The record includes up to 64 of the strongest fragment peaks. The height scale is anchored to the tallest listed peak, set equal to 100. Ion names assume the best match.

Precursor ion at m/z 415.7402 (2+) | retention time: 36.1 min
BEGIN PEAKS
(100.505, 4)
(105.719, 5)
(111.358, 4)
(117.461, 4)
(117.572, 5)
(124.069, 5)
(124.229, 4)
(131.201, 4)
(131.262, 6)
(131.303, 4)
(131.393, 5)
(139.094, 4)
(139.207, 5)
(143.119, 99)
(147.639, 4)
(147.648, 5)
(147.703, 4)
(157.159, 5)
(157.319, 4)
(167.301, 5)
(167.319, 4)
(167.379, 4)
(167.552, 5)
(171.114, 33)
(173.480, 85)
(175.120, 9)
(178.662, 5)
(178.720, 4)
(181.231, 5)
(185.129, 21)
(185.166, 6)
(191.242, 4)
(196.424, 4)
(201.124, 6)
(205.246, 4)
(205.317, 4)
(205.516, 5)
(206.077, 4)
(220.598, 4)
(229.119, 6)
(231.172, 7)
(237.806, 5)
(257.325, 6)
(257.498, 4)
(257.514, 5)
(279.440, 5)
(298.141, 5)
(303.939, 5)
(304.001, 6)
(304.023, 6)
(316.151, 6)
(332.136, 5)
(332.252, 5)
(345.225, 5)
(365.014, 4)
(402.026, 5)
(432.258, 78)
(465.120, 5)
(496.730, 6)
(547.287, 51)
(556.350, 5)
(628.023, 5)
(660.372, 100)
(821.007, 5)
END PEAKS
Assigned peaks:
175.12 y1 +R
345.23 y3 +LG
432.26 y4 +S
547.29 y5 +D
660.37 y6 +L
171.11 b2 +AV
143.12 a2
201.12 int. SL
229.12 int. LD
298.14 int. LDS-18
316.15 int. LDS
Assignment: AVLDSLGR
ID confidence: strong
PTMs: none; Mass error: +0.1 ppm; Matched intensity: 53%; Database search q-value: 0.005; Protein match: Oxidoreductase, FAD/iron-sulfur cluster-binding domain protein (DVU_3071, Q726N5); Position in protein: 1167-1174; Species: Nitratidesulfovibrio vulgaris; Neutral mass: 829.466 Da; Stretches of unproven order: A1-V2, L6-G7

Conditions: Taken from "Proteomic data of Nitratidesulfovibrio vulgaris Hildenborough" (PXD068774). The sample derives from Nitratidesulfovibrio vulgaris str. Hildenborough. The study examines how the sulfonamide antibiotic sulfamethoxazole (SMX) affects the physiology and proteome of the sulfate-reducing bacterium Nitratidesulfovibrio vulgaris Hildenborough, which transforms SMX anaerobically. Triplicate cultures grown on hydrogen plus acetate with sulfate, with or without 100 µM SMX, and SMX cultures grown with lactate and sulfate were harvested in stationary phase for label-free shotgun proteomics. Sample conditions: strain: Hildenborough DSM 644; material: whole cell pellet; treatment: no sulfamethoxazole; dose: 0 µM; medium: hydrogen, acetate, sulfate; time: day 31, late stationary phase; extract: tryptic digest of crude extract. Protease for the digest: trypsin. The peptide ions were fragmented by HCD; the mass spectrometer was Orbitrap Fusion.